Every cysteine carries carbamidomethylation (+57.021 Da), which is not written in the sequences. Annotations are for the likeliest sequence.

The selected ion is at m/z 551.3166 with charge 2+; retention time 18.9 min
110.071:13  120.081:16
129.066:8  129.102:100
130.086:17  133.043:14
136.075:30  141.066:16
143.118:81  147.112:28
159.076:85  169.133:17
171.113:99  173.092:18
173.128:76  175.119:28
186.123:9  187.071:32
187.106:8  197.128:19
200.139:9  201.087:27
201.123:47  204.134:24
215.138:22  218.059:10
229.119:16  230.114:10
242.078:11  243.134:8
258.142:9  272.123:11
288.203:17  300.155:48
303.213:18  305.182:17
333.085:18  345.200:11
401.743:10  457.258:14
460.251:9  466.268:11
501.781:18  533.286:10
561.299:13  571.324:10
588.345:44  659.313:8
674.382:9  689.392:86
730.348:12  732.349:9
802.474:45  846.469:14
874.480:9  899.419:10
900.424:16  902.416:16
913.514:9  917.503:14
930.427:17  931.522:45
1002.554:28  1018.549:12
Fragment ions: 147.112 is y1 +K, 303.213 is y2 +R, 588.345 is y5 +GLD, 689.392 is y6 +T, 345.200 is y6(2+), 802.474 is y7 +L, 401.743 is y7(2+), 931.522 is y8 +E, 1002.554 is y9 +A, 501.781 is y9(2+), 171.113 is b2 +VA, 300.155 is b3 +E, 129.102 is y1-H2O, 130.086 is y1-NH3, 571.324 is y5-NH3, 913.514 is y8-H2O, 457.258 is y8-H2O(2+), 143.118 is a2, 141.066 is int(TG-H2O), 159.076 is int(TG), 173.092 is int(AE-CO), 197.128 is int(LT-H2O), 201.087 is int(AE), 201.123 is int(LD-CO), 215.138 is int(LT), 229.119 is int(LD), 243.134 is int(EL)
Putative IDs:
1) VAELTGLDRK - confident, 99%
PTMs: none; Calculated mass: 1100.6190 Da; Mass error: -0.3 ppm; Share of listed intensity explained: 63%; Cleavages seen: 7 of 9; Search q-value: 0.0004; Observed mass: 1100.619 Da
Likely interfering peptide: DAGCDLTAGQKEVTGK [z=3] - 187.071 is b2, 204.134 is y2, 305.182 is y3, 846.469 is y8, 917.503 is y9, 1018.549 is y10

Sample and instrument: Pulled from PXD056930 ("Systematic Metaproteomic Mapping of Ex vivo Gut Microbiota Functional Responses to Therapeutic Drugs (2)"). Recorded for this sample: organism: human gut metagenome; material: feces (ex vivo cultured gut microbiota). enzyme=trypsin. The spectra come from Orbitrap Exploris 480, and fragmentation was by HCD.